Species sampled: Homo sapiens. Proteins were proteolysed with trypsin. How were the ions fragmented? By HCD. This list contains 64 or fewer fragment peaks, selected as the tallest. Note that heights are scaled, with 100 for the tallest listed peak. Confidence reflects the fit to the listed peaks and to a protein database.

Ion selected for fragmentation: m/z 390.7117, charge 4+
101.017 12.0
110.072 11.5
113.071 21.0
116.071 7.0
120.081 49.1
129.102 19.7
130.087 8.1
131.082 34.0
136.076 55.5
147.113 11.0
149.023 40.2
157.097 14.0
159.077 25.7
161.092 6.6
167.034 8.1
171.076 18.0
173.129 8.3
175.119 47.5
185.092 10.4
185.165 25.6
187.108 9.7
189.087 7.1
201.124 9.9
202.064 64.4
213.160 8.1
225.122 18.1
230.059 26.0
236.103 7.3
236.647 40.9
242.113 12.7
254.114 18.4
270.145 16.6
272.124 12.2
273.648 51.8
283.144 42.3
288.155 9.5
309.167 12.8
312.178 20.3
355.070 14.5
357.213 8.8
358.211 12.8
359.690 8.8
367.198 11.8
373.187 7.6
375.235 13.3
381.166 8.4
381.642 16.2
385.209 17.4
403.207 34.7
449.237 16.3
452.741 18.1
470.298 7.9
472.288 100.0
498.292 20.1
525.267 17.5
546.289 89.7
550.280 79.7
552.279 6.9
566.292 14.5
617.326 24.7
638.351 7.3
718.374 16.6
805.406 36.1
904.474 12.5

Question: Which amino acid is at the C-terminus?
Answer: Arginine, written R.

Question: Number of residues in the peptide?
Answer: Peptide length = 15 residues.

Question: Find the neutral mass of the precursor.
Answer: Computed: 1558.818 Da. Method: (m/z − 1.00728) × 4.

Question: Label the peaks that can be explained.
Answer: 175.119 is y1; 312.178 is y2; 449.237 is y3; 225.122 is y3++; 546.289 is y4; 273.648 is y4++; 617.326 is y5; 309.167 is y5++; 718.374 is y6; 359.690 is y6++; 805.406 is y7; 403.207 is y7++; 904.474 is y8; 452.741 is y8++; 159.077 is b2; 525.267 is b6-H2O; 638.351 is b7-H2O; 131.082 is a2; 254.114 is PSS-H2O internal; 270.145 is TAP internal; 272.124 is PSS internal; 288.155 is SSL internal; 385.209 is PSSL internal; 498.292 is PSSLL internal; 110.072 is immonium H

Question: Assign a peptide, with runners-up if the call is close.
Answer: GTPSSLLVSTAPHHR - 99%

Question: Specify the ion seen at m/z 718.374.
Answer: Peak at m/z 718.374, assigned y6: the last 6 residues (TAPHHR), charge 1+.